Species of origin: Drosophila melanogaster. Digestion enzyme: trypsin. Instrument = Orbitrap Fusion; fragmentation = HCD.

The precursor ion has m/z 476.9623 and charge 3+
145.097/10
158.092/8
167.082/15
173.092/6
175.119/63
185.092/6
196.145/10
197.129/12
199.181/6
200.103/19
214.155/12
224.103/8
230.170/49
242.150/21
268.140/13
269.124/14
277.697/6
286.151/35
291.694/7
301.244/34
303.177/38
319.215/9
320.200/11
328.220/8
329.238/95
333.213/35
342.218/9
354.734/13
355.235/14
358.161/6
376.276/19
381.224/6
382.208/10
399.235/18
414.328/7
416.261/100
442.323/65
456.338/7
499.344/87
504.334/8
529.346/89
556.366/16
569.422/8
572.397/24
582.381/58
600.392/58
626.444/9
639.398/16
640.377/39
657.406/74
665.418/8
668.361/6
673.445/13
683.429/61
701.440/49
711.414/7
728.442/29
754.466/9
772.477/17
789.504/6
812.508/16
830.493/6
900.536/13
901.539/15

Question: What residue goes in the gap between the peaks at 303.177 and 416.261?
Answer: Gap 113.084: leucine or isoleucine (L/I), residue mass 113.084.

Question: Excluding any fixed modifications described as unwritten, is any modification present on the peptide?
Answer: Yes - a TMT 6/10/11-plex tag on the N-terminus.

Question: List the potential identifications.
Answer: (+229.16)-VLGTTAQILQR [99%]

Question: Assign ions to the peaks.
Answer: TA-CO internal at 145.097; y_1-NH3+ at 158.092; TA internal at 173.092; y_1+ at 175.119; AQ internal at 200.103; QI-CO internal at 214.155; cleaved tag at 230.170; QI internal at 242.150; y_2-NH3+ at 286.151; a_1+ at 301.244; y_2+ at 303.177; b_1+ at 329.238; QIL internal at 355.235; y_3-NH3+ at 399.235; a_2+ at 414.328; y_3+ at 416.261; b_2+ at 442.323; b_3+ at 499.344; y_4+ at 529.346; a_4+ at 572.397; b_4-H2O+ at 582.381; b_4+ at 600.392; y_5-NH3+ at 640.377; y_5+ at 657.406; a_5+ at 673.445; b_5-H2O+ at 683.429; b_5+ at 701.440; y_6-NH3+ at 711.414; y_6+ at 728.442; b_6-H2O+ at 754.466; b_6+ at 772.477; b_7+ at 900.536; b_7+ isotope at 901.539